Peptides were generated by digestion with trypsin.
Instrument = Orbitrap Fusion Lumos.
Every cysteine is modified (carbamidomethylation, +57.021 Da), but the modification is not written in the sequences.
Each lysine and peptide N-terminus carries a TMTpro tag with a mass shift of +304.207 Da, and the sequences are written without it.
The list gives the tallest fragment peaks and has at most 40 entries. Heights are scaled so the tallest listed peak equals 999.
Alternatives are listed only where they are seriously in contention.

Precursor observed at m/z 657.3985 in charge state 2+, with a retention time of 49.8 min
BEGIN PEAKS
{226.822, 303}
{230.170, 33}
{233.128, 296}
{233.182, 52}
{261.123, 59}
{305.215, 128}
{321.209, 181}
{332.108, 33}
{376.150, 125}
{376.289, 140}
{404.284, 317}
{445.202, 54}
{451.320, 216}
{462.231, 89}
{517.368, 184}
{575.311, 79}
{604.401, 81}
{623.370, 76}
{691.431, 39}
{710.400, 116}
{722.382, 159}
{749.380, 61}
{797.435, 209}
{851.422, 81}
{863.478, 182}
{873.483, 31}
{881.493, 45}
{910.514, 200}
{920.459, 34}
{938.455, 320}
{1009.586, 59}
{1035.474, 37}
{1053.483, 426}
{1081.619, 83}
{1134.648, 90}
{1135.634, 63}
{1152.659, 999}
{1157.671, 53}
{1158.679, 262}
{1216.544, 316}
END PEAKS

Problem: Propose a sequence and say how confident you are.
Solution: VLSSGDK (99%)

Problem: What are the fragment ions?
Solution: {"intact tag": 305.215, "a1": 376.289, "b1": 404.284, "y1": 451.320, "b2": 517.368, "b3": 604.401, "y3": 623.370, "b4": 691.431, "y4": 710.400, "y5": 797.435, "b6": 863.478, "y6": 910.514}